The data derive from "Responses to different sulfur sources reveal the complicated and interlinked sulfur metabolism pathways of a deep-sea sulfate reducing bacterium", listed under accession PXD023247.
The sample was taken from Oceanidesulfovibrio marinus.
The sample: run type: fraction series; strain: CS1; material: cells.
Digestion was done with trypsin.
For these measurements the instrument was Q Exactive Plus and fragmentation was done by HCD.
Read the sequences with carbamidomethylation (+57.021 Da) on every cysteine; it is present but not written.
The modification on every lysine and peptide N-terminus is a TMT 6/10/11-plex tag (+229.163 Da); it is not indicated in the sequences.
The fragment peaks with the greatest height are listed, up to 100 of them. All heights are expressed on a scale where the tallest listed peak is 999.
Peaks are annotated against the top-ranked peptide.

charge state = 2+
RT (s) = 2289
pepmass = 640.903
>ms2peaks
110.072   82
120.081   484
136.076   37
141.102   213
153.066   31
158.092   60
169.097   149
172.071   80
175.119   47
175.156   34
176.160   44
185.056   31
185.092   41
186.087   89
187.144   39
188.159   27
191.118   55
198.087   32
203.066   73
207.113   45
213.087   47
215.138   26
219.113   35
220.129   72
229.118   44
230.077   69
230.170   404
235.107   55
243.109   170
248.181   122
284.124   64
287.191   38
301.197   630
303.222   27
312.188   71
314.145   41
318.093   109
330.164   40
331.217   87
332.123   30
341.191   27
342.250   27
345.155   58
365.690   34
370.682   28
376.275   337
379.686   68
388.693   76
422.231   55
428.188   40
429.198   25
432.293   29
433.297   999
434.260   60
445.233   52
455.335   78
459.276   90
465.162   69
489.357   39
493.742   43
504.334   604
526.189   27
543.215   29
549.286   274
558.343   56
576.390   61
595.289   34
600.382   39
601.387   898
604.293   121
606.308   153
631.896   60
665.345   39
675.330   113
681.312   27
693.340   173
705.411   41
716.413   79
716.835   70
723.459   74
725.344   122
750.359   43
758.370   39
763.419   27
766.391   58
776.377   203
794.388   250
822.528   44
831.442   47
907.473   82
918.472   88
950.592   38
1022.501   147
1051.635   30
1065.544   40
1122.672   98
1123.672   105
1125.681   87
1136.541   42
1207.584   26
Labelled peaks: 376.275 y1 +K; 489.357 y2 +L; 576.390 y3 +S; 723.459 y4 +F; 822.528 y5 +V; 950.592 y6 +Q; 331.217 b1 +T; 459.276 b2 +Q; 558.343 b3 +V; 705.411 b4 +F; 303.222 a1; 631.896 precursor-H2O 2+; 120.081 imm(F); 230.170 intact tag
Ranking:
1. TQVFSLK (0.90)
Calculated mass: 1279.7906 Da
Share of listed intensity explained: 17%
Backbone bonds with an ion: 6 of 6
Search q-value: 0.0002
Neutral mass: 1279.791 Da
Order not shown by the fragments: none